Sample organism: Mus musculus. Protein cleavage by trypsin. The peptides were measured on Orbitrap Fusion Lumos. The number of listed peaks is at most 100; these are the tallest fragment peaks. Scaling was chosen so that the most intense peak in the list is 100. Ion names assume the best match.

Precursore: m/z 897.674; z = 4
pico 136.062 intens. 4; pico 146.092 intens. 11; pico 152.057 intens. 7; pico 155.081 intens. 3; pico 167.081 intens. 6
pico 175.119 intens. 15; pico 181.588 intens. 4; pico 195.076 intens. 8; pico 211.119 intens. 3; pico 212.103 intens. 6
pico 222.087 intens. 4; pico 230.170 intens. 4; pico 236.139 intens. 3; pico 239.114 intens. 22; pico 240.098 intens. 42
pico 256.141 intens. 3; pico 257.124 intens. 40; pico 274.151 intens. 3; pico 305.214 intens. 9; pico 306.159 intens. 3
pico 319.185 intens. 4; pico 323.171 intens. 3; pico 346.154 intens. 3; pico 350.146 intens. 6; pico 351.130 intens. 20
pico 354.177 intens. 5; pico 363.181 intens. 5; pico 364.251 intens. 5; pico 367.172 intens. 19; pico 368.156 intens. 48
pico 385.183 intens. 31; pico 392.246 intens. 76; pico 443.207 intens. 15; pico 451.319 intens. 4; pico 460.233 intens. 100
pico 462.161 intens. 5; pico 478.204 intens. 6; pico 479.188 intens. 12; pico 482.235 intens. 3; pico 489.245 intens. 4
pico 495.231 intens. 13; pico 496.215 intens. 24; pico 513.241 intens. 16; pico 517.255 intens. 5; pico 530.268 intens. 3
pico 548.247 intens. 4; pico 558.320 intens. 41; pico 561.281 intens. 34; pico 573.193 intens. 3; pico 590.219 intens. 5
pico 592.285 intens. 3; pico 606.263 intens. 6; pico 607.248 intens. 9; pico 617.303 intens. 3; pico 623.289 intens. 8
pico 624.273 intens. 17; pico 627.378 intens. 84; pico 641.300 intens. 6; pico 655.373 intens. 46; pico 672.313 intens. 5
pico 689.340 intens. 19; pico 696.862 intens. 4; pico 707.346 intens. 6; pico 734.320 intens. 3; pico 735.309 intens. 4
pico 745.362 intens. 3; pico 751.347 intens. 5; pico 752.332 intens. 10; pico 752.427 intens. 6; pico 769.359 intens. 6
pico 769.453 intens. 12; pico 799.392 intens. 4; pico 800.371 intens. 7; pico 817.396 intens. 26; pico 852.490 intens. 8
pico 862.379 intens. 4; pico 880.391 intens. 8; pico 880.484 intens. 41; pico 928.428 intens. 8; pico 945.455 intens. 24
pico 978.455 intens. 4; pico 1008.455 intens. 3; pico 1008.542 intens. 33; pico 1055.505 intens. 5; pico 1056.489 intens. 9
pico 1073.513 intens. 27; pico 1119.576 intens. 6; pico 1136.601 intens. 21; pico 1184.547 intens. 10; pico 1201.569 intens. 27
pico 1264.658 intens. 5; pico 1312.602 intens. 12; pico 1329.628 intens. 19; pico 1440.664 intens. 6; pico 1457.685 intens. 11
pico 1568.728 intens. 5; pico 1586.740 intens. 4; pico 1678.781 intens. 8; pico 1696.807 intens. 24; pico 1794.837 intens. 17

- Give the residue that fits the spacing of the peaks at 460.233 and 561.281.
  gap=101.048; residue=threonine (T); residue mass=101.048

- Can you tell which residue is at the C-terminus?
  R = arginine.

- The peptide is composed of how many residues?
  Peptide length = 27 residues.

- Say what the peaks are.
  y1	175.119
y2	306.159
y3	363.181
y4	460.233
y5	561.281
y6	689.340
y7	817.396
y8	945.455
y9	1073.513
y10	1201.569
y11	1329.628
y12	1457.685
b1	392.246
b6	978.455
y3-17	346.154
y4-17	443.207
y6-17	672.313
y7-18	799.392
y7-17	800.371
y8-17	928.428
y9-18	1055.505
y9-17	1056.489
y10-17	1184.547
y10-18^2+	592.285
y11-17	1312.602
y12-17	1440.664
y13-17	1568.728
b3-98	558.320
b4-98	655.373
b5-98	752.427
b6-98	880.484
b7-98	1008.542
b8-98	1136.601
b9-98	1264.658
a1	364.251
int(PG)	155.081
int(QQ)	257.124
int(PPQ)	323.171
int(PQQ)	354.177
int(QQQ)	385.183
int(PQQQ)	482.235
int(QQQQ)	513.241
int(PPQQQQ)	707.346
cleaved tag	305.214

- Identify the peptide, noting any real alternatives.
  [TMTpro]-SPS[Phospho]PPQQQQQQQQQQQQQQQQQTPGMR (0.99)